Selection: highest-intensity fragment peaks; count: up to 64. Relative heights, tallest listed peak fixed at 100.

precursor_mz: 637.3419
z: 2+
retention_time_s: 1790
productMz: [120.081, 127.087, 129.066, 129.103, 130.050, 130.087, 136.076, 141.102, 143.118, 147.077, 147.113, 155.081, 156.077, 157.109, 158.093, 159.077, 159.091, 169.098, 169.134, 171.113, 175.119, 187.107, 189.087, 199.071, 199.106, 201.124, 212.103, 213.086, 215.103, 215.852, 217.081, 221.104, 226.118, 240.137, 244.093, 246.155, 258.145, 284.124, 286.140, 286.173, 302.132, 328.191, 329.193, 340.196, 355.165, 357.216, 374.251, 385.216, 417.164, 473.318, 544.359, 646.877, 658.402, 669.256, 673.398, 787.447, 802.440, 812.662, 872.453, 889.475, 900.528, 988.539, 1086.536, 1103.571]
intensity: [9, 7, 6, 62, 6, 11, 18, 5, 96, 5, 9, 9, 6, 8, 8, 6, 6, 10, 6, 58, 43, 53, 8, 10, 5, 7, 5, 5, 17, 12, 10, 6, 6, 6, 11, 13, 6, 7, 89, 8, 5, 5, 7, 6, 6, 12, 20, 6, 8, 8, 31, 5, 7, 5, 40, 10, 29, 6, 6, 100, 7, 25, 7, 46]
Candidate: AVDVSEEAVKAR [0.99]
Mass error: +1.5 ppm; Explained intensity: 70%; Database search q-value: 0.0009; Observed mass: 1272.669 Da
Peak assignments: a2 (143.118), y1-H2O (157.109), y1-NH3 (158.093), internal VS-H2O (169.098), b2 (171.113), y1 (175.119), internal VS (187.107), internal SE-CO (189.087), internal SE-H2O (199.071), internal VD (215.103), internal SE (217.081), y2 (246.155), a3 (258.145), internal DVS-H2O (284.124), b3 (286.140), internal DVS (302.132), y3 (374.251), internal SEEA (417.164), y4 (473.318), y5 (544.359), y6 (673.398), y7 (802.440), y8-NH3 (872.453), y8 (889.475), y9 (988.539), y10-NH3 (1086.536), y10 (1103.571)

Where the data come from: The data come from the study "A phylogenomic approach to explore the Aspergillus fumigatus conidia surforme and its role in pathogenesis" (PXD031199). Experimental condition: material: conidial surface peptides (trypsin shaving); medium: potato dextrose agar. The peptides come from proteins digested with trypsin. Mass spectrometer: Q Exactive HF.